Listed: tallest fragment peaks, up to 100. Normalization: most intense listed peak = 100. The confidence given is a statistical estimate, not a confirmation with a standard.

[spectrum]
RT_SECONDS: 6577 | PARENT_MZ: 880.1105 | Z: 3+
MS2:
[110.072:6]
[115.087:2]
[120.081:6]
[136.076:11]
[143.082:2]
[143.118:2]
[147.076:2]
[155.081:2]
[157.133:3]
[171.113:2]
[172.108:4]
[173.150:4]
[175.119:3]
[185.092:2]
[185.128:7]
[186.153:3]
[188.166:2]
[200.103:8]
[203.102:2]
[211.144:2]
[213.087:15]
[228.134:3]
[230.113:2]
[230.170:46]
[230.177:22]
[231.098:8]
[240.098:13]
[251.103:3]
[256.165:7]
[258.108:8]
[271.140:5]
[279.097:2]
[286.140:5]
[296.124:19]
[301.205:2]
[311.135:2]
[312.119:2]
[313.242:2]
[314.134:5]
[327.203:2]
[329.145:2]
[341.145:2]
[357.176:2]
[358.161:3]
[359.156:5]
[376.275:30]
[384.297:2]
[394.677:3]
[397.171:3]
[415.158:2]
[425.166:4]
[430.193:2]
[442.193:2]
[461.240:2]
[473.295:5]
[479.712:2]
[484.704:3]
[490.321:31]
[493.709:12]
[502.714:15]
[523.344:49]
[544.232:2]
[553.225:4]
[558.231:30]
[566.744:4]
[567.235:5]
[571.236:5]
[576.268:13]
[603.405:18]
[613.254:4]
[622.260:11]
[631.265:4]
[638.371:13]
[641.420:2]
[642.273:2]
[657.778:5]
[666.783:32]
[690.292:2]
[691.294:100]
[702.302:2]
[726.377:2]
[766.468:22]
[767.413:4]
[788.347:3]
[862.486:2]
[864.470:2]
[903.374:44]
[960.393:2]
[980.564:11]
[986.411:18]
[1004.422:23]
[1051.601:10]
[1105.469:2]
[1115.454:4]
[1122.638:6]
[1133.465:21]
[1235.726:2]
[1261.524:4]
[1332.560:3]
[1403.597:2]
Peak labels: 115.087 int. AA-CO, 136.076 Y immonium, 143.082 int. AA, 143.118 int. AV-CO, 157.133 int. AL-CO, 171.113 int. AV, 172.108 int. QA-CO, 185.092 int. DP-CO, 185.128 int. AL, 200.103 int. QA, 203.102 int. TE-CO, 213.087 int. DP, 228.134 int. IN, 230.113 int. EQ-CO, 230.170 tag ion, 231.098 int. TE, 240.098 int. EQ-H2O, 251.103 int. DY-CO, 256.165 int. AAL, 258.108 int. EQ, 271.140 int. QAA, 279.097 int. DY, 286.140 int. AVD, 296.124 int. PDT-H2O, 301.205 b1, 311.135 int. EQA-H2O, 314.134 int. PDT, 327.203 int. AALA, 329.145 int. EQA, 341.145 int. TEQ-H2O, 357.176 int. AAVD, 359.156 int. TEQ, 376.275 y1, 430.193 int. TEQA, 461.240 b2, 473.295 y2-NH3, 490.321 y2, 571.236 int. PDTEQ, 576.268 b3, 603.405 y3, 642.273 int. PDTEQA, 691.294 b4, 766.468 y4, 788.347 b5, 864.470 y5-NH3, 903.374 b6, 980.564 y6, 986.411 b7-H2O, 1004.422 b7, 1051.601 y7, 1105.469 a8, 1115.454 b8-H2O, 1122.638 y8, 1133.465 b8, 1235.726 y9, 1261.524 b9, 1332.560 b10, 1403.597 b11
Suggested sequence: (tmt)-AC(cam)DDPDTEQAALAAVDYINK(tmt)
Assignment confidence: confident
Could also be: none in contention
Molecular formula: C107[13C]8H182N26[15N]2O40S | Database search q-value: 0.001 | Protein: Alpha-2-HS-glycoprotein (AHSG, P12763) | Position in protein: 31-50 | Protein's organism: Bos taurus | Residues the ladder does not order: V15-D16

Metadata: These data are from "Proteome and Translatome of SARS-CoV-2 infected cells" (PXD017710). Organism: Homo sapiens. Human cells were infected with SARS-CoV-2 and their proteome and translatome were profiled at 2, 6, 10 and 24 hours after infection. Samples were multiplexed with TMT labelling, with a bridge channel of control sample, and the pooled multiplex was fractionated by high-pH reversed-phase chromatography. The sample: run type: fraction series; material: cells; fraction: 3. Peptides were generated by digestion with trypsin. Fragmentation was carried out by HCD, with Q Exactive HF as the instrument.